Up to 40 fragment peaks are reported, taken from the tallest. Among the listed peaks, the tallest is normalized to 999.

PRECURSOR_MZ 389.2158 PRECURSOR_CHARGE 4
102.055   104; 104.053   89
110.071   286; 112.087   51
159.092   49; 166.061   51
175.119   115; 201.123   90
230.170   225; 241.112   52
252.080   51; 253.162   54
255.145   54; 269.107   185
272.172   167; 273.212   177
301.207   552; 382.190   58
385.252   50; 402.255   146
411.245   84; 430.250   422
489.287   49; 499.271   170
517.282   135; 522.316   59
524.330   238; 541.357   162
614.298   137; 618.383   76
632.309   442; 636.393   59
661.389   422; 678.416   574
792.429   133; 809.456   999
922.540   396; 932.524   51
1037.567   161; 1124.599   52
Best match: [+229.1629]-AESDIMHLRPR
Match probability: 0.99
Competing matches: none
PTMs: a TMT 6/10/11-plex tag on the N-terminus
Chemical formula: C63[13C]4H113N20[15N]O19S
Calculated monoisotopic mass: 1552.8347 Da
Precursor mass error: -0.4 ppm
Intensity explained: 92%
Backbone bonds with an ion: 9 of 10
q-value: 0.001
From protein: Potassium-transporting ATPase alpha chain 1 (ATP4A, P20648)
Residues: 838-848
Taxon: Homo sapiens
Observed mass: 1552.834 Da
Residues whose order the peaks leave open: L8-R9
Matched peaks:
102.055 immonium E
104.053 immonium M
110.071 immonium H
112.087 immonium R-NH3
175.119 y1
230.170 whole tag
241.112 internal-MH-CO
255.145 y2-NH3
269.107 internal-MH
272.172 y2
273.212 a1
301.207 b1
382.190 internal-IMH
402.255 a2
411.245 y3-NH3
430.250 b2
489.287 a3
499.271 b3-H2O
517.282 b3
524.330 y4-NH3
541.357 y4
614.298 b4-H2O
632.309 b4
661.389 y5-NH3
678.416 y5
792.429 y6-NH3
809.456 y6
922.540 y7
1037.567 y8
1124.599 y9

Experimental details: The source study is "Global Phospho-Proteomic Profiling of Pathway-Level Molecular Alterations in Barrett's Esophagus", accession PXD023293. The sample was taken from Homo sapiens. Sample conditions: material: esophageal biopsy; multiplexed: Barrett's esophagus, paired adjacent normal and non-Barrett's control biopsies. Cleaved with trypsin. Acquired on Q Exactive HF-X. Fragment m/z values are singly charged equivalents where a charge could be assigned, and as recorded otherwise.